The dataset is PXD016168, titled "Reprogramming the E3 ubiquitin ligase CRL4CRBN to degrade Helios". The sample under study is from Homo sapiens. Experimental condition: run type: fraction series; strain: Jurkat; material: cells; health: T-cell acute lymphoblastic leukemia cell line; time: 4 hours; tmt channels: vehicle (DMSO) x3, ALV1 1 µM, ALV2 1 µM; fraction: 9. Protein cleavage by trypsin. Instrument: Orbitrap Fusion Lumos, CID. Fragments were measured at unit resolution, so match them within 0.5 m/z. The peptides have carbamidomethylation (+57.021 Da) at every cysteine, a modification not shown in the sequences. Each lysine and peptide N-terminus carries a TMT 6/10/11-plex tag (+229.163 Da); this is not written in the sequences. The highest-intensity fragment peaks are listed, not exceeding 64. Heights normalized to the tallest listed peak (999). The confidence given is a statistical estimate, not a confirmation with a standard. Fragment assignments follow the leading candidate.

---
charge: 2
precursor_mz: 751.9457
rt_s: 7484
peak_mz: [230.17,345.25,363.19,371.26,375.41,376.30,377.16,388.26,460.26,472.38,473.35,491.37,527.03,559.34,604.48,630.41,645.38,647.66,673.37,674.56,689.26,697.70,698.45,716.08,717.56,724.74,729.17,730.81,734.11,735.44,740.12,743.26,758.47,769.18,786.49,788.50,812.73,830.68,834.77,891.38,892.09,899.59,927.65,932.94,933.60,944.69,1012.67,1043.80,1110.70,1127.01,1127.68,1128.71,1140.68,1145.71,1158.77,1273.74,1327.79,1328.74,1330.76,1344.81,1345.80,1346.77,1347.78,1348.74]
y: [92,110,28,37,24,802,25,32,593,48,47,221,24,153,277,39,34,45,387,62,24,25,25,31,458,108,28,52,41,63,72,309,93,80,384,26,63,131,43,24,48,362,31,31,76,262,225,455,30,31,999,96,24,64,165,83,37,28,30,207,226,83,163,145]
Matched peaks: y1 at 376.30 | y2 at 491.37 | y3 at 604.48 | y4 at 717.56 | y5 at 830.68 | y6 at 944.69 | y7 at 1043.80 | y8 at 1158.77 | b1 at 345.25 | b2 at 460.26 | b3 at 559.34 | b4 at 673.37 | b5 at 786.49 | b6 at 899.59 | b7 at 1012.67 | b8 at 1127.68 | y5-H2O at 812.73 | y6-NH3 at 927.65 | y8-H2O at 1140.68 | b8-NH3 at 1110.70 | a4 at 645.38 | a5 at 758.47 | p-H2O 2+ at 743.26 | y1 13C at 377.16 | b4 13C at 674.56 | b8 13C at 1128.71
Interpretation: DDVNILLDK (almost certain, 99%)
Molecular formula: C61[13C]8H117N13[15N]2O21 | Theoretical neutral mass: 1501.8758 Da | Intensity explained: 75% | Backbone bonds with an ion: 8 of 8 | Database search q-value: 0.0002 | Protein: Spindle and kinetochore-associated protein 3 (SKA3, Q8IX90) | Residues: 56-64 | Measured neutral mass: 1501.877 Da